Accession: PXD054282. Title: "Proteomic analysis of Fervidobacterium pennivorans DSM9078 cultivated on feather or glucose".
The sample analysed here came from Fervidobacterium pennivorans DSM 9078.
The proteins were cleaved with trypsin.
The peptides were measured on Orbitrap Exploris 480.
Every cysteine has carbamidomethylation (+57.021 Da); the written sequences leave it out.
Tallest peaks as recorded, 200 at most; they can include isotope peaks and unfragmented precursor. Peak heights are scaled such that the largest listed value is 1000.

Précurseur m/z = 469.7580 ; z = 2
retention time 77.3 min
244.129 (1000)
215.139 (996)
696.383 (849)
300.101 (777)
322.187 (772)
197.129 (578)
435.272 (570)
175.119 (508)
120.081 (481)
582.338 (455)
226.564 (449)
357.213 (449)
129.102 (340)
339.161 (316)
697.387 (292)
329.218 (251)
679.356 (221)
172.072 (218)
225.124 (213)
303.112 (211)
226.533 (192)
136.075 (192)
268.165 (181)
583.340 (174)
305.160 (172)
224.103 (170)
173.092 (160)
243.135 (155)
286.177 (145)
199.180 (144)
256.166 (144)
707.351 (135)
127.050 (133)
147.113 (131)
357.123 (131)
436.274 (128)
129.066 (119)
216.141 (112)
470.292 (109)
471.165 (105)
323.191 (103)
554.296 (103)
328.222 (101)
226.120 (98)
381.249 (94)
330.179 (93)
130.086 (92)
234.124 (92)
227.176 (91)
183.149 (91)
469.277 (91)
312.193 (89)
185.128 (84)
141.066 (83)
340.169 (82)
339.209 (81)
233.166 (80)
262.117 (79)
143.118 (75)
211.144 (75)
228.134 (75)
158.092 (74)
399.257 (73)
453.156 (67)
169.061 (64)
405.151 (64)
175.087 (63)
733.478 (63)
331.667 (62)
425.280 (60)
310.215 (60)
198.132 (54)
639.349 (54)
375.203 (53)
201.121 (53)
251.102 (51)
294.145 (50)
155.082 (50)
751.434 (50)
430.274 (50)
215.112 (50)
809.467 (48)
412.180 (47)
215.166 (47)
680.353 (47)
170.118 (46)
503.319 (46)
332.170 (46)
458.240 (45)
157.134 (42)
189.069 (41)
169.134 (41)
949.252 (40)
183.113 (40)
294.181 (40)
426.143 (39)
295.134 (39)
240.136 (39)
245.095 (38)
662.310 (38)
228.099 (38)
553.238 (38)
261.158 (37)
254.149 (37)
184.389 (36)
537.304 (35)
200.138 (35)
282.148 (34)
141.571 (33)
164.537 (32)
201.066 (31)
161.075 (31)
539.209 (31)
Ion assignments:
a2: 215.139
y5: 696.383
y2: 322.187
y3: 435.272
y1: 175.119
Imm-F: 120.081
y4: 582.338
y5+i: 697.387
y5-NH3: 679.356
b2-H2O: 225.124
y4+i: 583.340
y2-NH3: 305.160
b2: 243.135
y3+i: 436.274
a2+i: 216.141
y2+i: 323.191
y1-NH3: 158.092
LNF internal: 375.203
y6: 809.467
Assignment: ELNFIFR, probability 99%
Modifications: none | Calculated mass: 937.5022 Da | Error: -0.8 ppm | Protein: Adenine specific DNA methylase Mod (Ferpe_0568, H9UB09) | Order not fixed by the main ion series: none